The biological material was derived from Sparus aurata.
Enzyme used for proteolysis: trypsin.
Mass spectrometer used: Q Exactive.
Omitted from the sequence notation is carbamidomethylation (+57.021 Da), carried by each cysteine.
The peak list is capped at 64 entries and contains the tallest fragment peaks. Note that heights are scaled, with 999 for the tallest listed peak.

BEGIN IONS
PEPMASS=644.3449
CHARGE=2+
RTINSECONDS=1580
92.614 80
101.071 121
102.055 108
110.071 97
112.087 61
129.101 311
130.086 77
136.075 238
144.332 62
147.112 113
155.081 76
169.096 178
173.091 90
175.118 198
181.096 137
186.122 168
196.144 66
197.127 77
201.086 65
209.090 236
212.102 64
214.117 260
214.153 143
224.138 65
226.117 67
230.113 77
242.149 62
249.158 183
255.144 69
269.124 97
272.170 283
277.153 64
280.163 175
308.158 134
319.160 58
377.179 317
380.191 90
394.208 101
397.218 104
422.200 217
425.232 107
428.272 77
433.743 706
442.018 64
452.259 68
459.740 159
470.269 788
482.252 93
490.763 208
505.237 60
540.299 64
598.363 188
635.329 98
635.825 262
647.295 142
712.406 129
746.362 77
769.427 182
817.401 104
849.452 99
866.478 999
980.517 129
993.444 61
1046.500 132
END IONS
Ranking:
* (pyro)-QPVNPGNKPTPR (99%)
Error: +1.6 ppm
Cleavages seen: 9 of 11
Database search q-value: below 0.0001
Source protein: Nucleoprotein TPR (TPR, A0A671WMD6)
Protein's organism: Sparus aurata
Measured neutral mass: 1286.675 Da
Order not shown by the fragments: Q1-P2, P9-T10
Labelled peaks: 175.118 [y1], 272.170 [y2], 470.269 [y4], 598.363 [y5], 712.406 [y6], 769.427 [y7], 866.478 [y8], 433.743 [y8^2+], 980.517 [y9], 490.763 [y9^2+], 540.299 [y10^2+], 209.090 [b2], 308.158 [b3], 422.200 [b4], 255.144 [y2-NH3], 452.259 [y4-H2O], 849.452 [y8-NH3], 425.232 [y8-NH3^2+], 482.252 [y9-NH3^2+], 181.096 [a2], 280.163 [a3], 394.208 [a4], 635.329 [precursor-H2O^2+], 635.825 [precursor-NH3^2+], 155.081 [int PG], 186.122 [int VN-CO], 197.127 [int PV], 212.102 [int NP], 214.117 [int VN], 269.124 [int NPG], 397.218 [int PGNK], 101.071 [imm(Q)], 112.087 [imm(R-NH3)]
Looks chimeric with: QLTQAVAEQGDK, charge 2, m/z 644.33; its peaks: 147.112 [y1], 242.149 [b2], 319.160 [y3], 647.295 [y6], 746.362 [y7], 817.401 [y8], 1046.500 [y10]